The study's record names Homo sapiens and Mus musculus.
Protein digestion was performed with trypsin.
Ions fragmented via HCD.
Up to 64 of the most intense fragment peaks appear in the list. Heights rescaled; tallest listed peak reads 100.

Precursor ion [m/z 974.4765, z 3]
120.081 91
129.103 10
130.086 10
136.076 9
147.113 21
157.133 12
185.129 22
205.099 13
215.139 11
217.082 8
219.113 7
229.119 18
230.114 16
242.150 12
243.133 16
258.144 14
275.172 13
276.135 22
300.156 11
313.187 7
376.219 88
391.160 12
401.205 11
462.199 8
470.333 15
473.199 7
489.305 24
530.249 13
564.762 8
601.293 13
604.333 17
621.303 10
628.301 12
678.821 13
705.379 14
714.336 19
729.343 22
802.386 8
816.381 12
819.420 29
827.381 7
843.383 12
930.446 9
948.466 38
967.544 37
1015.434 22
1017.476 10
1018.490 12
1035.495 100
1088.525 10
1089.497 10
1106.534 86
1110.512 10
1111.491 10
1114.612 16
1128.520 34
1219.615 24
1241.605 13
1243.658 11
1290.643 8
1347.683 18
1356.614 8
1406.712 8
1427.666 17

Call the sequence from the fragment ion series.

The precursor ion (m/z 974.4765, charge 3+) has a neutral mass of 2920.408 Da.

y series, C-terminal end first, starting from the mass of water plus a proton (19.018):
y1 147.113: +128.095 = K
y2 275.172: +128.059 = Q
y3 376.219: +101.047 = T
y4 489.305: +113.086 = L/I
y5 604.333: +115.028 = D
y6 705.379: +101.046 = T
y7 819.420: +114.041 = N
y8 948.466: +129.046 = E
y9 1035.495: +87.029 = S
y10 1106.534: +71.039 = A
y11 1219.615: +113.081 = L/I
y12 1290.643: +71.028 = A
y13 1347.683: +57.040 = G
How far from the last y ion to MH+? 1573.73 = an unresolved gap

b ladder from the N-terminus, baseline proton = 1.007:
b2 185.129: +184.122 = a gap (could be A + L/I, in either order)
b4 401.205: +216.076 = a gap (could be D + T, or E + S, in either order)
b5 530.249: +129.044 = E
b7 729.343: +199.094 = a gap (could be A + Q, in either order)
b8 843.383: +114.040 = N
b10 1015.434: +172.051 = a gap (could be D + G, in either order)
b11 1128.520: +113.086 = L/I
b12 1241.605: +113.085 = L/I
b13 1356.614: +115.009 = D
b14 1427.666: +71.052 = A

The complement of y 1347.683 lies 147.07 from b 1427.666: F

What the steps support is <gap 184.122><gap 216.076>E<gap 199.094>N<gap 172.051>LLDAFGALASENTDLTQK; they leave the rest open. Any L could be I.

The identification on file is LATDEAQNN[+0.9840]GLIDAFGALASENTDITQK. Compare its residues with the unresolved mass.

184.122 = LA (calculated 184.121)
216.076 = TD (calculated 216.075)
199.094 = AQ (calculated 199.096)
172.051 = N[+0.9840]G (calculated 172.048)
The peptide's calculated mass is 2920.394 Da.

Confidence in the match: 95%
Fragment assignments: Imm-F at 120.081 | y1-H2O at 129.103 | y1-NH3 at 130.086 | y1 at 147.113 | a2 at 157.133 | b2 at 185.129 | int. FG at 205.099 | int. IT at 215.139 | int. TD at 217.082 | int. AF at 219.113 | int. ID at 229.119 | int. TQ at 230.114 | int. GAL at 242.150 | y2-NH3 at 258.144 | y2 at 275.172 | int. AFG at 276.135 | int. IDA at 300.156 | int. GALA at 313.187 | y3 at 376.219 | int. DAFG at 391.160 | b4 at 401.205 | y4 at 489.305 | b5 at 530.249 | y5 at 604.333 | y6 at 705.379 | b7 at 729.343 | y7-NH3 at 802.386 | y7 at 819.420 | b8 at 843.383 | y8-H2O at 930.446 | y8 at 948.466 | b10 at 1015.434 | y9-H2O at 1017.476 | y9 at 1035.495 | y10-H2O at 1088.525 | y10-NH3 at 1089.497 | y10 at 1106.534 | b11-H2O at 1110.512 | b11-NH3 at 1111.491 | b11 at 1128.520 | y11 at 1219.615 | b12 at 1241.605 | y12 at 1290.643 | y13 at 1347.683 | b13 at 1356.614 | b14 at 1427.666